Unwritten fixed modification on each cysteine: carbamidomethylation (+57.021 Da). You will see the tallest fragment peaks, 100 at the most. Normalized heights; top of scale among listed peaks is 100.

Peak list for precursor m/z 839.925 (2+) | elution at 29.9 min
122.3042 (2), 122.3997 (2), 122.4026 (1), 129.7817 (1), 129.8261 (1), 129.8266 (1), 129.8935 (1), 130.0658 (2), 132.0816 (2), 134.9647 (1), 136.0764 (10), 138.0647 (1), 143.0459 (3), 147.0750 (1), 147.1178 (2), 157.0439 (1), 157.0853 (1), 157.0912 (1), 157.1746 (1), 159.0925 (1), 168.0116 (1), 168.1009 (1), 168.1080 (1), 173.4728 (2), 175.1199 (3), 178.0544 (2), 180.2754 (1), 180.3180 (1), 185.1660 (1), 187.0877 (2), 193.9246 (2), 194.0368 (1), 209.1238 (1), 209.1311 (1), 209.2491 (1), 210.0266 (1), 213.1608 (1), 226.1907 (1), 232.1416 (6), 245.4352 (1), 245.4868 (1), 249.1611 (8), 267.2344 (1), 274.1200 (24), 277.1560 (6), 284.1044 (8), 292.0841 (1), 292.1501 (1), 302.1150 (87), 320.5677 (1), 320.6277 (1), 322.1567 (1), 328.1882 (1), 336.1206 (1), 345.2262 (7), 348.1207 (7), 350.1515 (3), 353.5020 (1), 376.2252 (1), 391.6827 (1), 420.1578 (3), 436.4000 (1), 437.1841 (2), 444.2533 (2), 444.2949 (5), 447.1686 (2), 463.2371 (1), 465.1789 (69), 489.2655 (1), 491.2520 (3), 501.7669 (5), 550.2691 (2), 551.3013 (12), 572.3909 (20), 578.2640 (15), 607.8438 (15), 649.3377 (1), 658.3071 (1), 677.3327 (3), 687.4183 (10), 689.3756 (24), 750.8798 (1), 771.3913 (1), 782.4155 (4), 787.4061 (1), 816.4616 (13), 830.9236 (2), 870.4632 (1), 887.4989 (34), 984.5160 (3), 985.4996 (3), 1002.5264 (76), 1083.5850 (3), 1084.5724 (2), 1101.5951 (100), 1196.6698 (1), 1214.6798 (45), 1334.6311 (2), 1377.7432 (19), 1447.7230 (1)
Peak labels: 175.1199 y1, 232.1416 y2, 345.2262 y3, 444.2949 y4, 572.3909 y5, 687.4183 y6, 816.4616 y7, 887.4989 y8, 444.2533 y8²⁺, 1002.5264 y9, 501.7669 y9²⁺, 1101.5951 y10, 551.3013 y10²⁺, 1214.6798 y11, 607.8438 y11²⁺, 1377.7432 y12, 689.3756 y12²⁺, 782.4155 y13²⁺, 302.1150 b2, 465.1789 b3, 578.2640 b4, 677.3327 b5, 1334.6311 b11, 1447.7230 b12, 984.5160 y9-H2O, 985.4996 y9-NH3, 1083.5850 y10-H2O, 1084.5724 y10-NH3, 1196.6698 y11-H2O, 284.1044 b2-H2O, 447.1686 b3-H2O, 274.1200 a2, 437.1841 a3, 550.2691 a4, 649.3377 a5, 830.9236 prec-H2O²⁺, 185.1660 internal IV-CO, 213.1608 internal IV, 249.1611 internal YI-CO, 277.1560 internal YI, 322.1567 internal WY-CO, 328.1882 internal IVD, 350.1515 internal WY, 376.2252 internal YIV, 463.2371 internal WYI, 491.2520 internal YIVD, 136.0764 imm. Y, 159.0925 imm. W
Candidate: DWYIVDAEDKVLGR - 99%
Molecular formula: C76H115N19O24; Theoretical neutral mass: 1677.8362 Da; Explained intensity: 90%; Bonds covered: 13 of 13; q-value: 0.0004; Protein: Large ribosomal subunit protein uL13 (rplM, Q1Q7L6); Species: Kuenenia stuttgartiensis; Measured neutral mass: 1677.835 Da; Order not fixed by the main ion series: none

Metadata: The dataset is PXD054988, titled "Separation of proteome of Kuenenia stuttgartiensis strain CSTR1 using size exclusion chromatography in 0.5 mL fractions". The material is from Candidatus Kuenenia stuttgartensis. Sample details: run type: fraction series; strain: CSTR1; material: cell extract; extract: size exclusion fraction F4 (0.5 mL); fraction: F4. The digestion used trypsin. Fragmentation was carried out by HCD, with Orbitrap Fusion as the instrument.